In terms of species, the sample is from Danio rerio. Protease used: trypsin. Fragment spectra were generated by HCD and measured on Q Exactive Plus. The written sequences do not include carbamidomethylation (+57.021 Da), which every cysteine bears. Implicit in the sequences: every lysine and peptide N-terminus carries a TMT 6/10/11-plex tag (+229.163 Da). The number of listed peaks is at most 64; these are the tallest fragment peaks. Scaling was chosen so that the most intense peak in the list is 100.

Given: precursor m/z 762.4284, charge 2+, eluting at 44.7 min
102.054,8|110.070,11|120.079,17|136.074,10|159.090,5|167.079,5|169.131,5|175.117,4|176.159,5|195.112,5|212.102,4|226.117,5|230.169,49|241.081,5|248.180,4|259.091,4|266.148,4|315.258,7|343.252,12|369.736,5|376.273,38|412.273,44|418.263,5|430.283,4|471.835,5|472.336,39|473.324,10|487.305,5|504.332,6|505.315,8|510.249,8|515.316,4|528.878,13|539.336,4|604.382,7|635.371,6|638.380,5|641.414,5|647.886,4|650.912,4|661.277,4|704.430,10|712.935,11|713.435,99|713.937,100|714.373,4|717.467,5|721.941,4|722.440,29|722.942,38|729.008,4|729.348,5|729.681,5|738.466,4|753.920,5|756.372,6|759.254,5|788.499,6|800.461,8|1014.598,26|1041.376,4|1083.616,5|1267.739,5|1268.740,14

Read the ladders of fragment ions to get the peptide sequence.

Charge 2+ and m/z 762.4284 put the neutral mass of the precursor at 1522.842 Da.

y-ion ladder, read starting at the C-terminus, from H2O plus a proton (19.018):
y1 376.273: +357.255 = K(+229.16)
y2 505.315: +129.042 = E
y3 604.382: +99.067 = V
y4 717.467: +113.085 = L/I
y5 788.499: +71.032 = A
y7 1014.598: +226.099 = tentatively E + P, order unknown
The gap from the last y ion to the whole peptide (MH+) is 509.25, which corresponds to residues left unassigned

Series: b; read from: N-terminus; start: a proton (1.007):
b1 343.252: +342.245 = L/I with the terminal +229.16
b2 510.249: +166.997 = S(+79.97)

Combined: LS[Phospho]{226.099}ALVEK. These steps give only the mass of each gap. Leu and Ile weigh the same, so both are written L.

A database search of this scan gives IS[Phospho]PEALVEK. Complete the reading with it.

The gap of 226.099 is PE, calculated 226.095.
Calculated mass 1522.841 Da; observed 1522.842 Da.

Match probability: 0.99
Fragment matches:
102.054 imm(E)
230.169 whole tag
315.258 a1
343.252 b1
376.273 y1
412.273 b2-H3PO4
487.305 y2-H2O
505.315 y2
510.249 b2
604.382 y3
713.435 prec-H3PO4++
713.937 prec-H3PO4++ 13C
717.467 y4
788.499 y5
1014.598 y7
1083.616 y8-H3PO4